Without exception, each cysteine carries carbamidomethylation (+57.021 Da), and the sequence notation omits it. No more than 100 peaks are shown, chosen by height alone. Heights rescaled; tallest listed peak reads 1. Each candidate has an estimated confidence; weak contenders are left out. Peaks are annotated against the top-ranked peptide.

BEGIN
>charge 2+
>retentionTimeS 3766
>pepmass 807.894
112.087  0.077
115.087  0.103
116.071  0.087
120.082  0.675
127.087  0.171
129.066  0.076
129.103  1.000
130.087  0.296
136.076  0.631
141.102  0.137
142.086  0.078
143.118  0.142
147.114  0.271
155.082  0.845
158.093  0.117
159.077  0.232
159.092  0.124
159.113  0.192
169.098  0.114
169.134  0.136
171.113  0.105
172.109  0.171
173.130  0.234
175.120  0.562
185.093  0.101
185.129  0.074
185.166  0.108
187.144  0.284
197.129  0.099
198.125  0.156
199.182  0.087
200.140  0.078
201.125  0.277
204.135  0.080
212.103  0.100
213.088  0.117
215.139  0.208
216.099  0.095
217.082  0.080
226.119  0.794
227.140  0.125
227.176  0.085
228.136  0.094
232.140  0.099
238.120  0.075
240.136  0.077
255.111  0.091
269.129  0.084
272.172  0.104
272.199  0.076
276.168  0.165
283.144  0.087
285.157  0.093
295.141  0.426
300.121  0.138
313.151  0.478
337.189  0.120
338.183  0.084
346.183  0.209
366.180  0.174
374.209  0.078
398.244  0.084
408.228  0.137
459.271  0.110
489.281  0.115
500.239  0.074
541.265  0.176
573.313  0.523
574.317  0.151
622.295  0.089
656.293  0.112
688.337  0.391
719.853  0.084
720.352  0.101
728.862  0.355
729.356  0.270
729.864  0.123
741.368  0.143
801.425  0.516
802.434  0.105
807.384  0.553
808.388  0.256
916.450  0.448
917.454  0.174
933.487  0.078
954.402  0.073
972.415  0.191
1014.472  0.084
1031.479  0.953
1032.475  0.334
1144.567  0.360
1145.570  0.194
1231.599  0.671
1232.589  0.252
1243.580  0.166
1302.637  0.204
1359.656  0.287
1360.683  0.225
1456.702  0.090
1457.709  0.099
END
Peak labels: 175.120 (y1 +R), 346.183 (y3 +GN), 459.271 (y4 +L), 573.313 (y5 +N), 688.337 (y6 +D), 801.425 (y7 +I), 916.450 (y8 +D), 1031.479 (y9 +D), 1144.567 (y10 +I), 1231.599 (y11 +S), 1302.637 (y12 +A), 1359.656 (y13 +G), 1456.702 (y14 +P), 728.862 (y14++), 159.077 (b2 +GT), 313.151 (b4 +PG), 158.093 (y1-NH3), 719.853 (y14-H2O++), 720.352 (y14-NH3++), 238.120 (b3-H2O), 295.141 (b4-H2O), 366.180 (b5-H2O), 228.136 (a3), 285.157 (a4), 216.099 (int GAS), 226.119 (int PGA), 541.265 (int PGASID), 112.087 (imm(R-NH3)), 574.317 (y5 isotope), 802.434 (y7 isotope), 917.454 (y8 isotope), 1032.475 (y9 isotope), 1145.570 (y10 isotope), 1457.709 (y14 isotope)
Possible identities: {"GTPGASIDDIDNLGNR": 0.99}
PTMs: none; Chemical formula: C65H107N21O27; Calculated mass: 1613.7645 Da; Intensity explained: 45%; Backbone bonds with an ion: 13 of 15; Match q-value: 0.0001; Source protein: DNA-directed RNA polymerase subunit beta (rpoB, Q1Q128); Position in protein: 368-383; Species: Kuenenia stuttgartiensis; Order not fixed by the main ion series: G1-T2, G14-N15

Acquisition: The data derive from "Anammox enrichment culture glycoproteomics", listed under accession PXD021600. Species listed for the study: Candidatus Kuenenia stuttgartensis and Candidatus Brocadia sapporoensis. Conditions of this sample: material: enrichment culture biomass. Proteins were digested with trypsin. Setup: Q Exactive, HCD.